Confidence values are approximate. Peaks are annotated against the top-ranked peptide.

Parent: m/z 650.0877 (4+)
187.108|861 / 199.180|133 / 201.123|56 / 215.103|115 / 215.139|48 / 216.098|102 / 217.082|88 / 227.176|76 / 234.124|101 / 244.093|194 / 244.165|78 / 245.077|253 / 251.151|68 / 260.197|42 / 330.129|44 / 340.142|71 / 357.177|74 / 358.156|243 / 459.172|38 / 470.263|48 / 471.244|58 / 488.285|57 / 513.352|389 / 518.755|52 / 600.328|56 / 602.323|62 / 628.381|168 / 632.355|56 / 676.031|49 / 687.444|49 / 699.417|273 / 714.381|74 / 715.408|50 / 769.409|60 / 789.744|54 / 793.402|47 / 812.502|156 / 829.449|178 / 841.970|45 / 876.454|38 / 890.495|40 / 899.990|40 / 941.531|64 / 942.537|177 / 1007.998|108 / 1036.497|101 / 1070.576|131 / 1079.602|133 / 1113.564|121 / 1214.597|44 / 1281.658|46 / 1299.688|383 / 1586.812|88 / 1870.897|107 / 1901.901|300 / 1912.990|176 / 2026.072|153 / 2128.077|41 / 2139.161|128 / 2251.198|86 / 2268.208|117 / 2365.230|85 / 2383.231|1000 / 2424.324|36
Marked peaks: 260.20 [y2]; 793.40 [y13²⁺]; 1901.90 [y16]; 1008.00 [y17²⁺]; 2128.08 [y18]; 244.09 [b2]; 357.18 [b3]; 470.26 [b4]; 216.10 [a2]
Top hit: (+57.02)-ADLLIISDNPHQMDAFKLEEIK (20%); else AD(+57.02)LLIISDNPHQMDAFKLEEIK (15%)
Neutral mass: 2596.322 Da

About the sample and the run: Source organism: Nematostella vectensis. Proteins were proteolysed with trypsin. Spectra from Q Exactive. The peak lists were processed by MaxQuant, which moves fragments of known charge to their 1+ m/z.